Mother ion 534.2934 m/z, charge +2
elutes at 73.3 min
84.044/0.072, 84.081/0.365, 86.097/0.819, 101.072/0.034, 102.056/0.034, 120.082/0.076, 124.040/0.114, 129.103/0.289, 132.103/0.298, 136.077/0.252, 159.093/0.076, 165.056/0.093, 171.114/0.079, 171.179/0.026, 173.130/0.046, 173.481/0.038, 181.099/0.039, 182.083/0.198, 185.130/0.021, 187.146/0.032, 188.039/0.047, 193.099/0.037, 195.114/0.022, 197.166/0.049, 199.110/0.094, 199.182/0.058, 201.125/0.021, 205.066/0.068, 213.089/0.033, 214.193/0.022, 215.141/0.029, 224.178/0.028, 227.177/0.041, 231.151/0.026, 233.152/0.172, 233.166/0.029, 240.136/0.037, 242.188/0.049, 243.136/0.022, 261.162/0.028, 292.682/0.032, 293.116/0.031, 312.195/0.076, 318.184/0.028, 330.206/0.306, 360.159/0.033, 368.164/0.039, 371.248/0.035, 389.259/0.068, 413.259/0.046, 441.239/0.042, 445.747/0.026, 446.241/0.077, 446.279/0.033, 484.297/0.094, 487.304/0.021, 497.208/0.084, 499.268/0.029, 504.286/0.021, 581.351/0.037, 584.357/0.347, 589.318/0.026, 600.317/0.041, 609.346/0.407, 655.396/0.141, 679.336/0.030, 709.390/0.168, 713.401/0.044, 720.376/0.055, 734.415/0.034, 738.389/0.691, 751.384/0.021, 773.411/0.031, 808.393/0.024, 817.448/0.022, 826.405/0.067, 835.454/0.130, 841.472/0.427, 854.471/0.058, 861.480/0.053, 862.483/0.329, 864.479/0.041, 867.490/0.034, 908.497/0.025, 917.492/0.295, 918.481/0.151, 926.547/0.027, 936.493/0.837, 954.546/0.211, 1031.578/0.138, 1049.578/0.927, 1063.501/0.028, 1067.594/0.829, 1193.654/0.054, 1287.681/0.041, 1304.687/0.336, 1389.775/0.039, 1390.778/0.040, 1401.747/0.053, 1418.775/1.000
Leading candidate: KLFGYEPTI
Match confidence: 99%
Other candidates: -
Modified residues: none | Theoretical neutral mass: 1066.5699 Da | Mass error: +2.2 ppm | Matched intensity: 46% | Backbone bonds with an ion: 7 of 8 | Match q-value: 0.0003 | Source protein: NAD(P)H-hydrate epimerase (NAXE, Q8NCW5) | Protein positions: 132-140 | Protein's organism: Homo sapiens | Order taken from the database: K1-L2
Interpreted peaks: 936.493 b8; 1067.594 parent; 86.097 imm. L/I; 738.389 b6; 609.346 b5; 84.081 imm. K-NH3; 330.206 y3; 132.103 y1; 136.077 imm. Y; 233.152 y2; 918.481 b8-H2O; 497.208 int FGYE; 120.082 imm. F; 312.195 y3-H2O; 84.044 imm. E-H2O; 389.259 b3; 826.405 y7; 720.376 b6-H2O; 242.188 b2; 441.239 y4-H2O; 368.164 int FGY; 581.351 a5; 371.248 b3-H2O; 102.056 imm. E; 446.279 b4; 679.336 y6; 215.141 y2-H2O; 224.178 b2-H2O; 318.184 int LFG; 908.497 a8; 808.393 y7-H2O; 214.193 a2

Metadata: The sample under study is from Homo sapiens. Conditions of this sample: run type: fraction series; strain: SK-N-MC expressing HLA-A*02:01; material: cells; health: Ewing sarcoma; treatment: untreated; extract: HLA class I peptides (bb7.2 immunoprecipitation); fraction: 6. These are peptides measured without any protease digest. For these measurements the instrument was Orbitrap Fusion.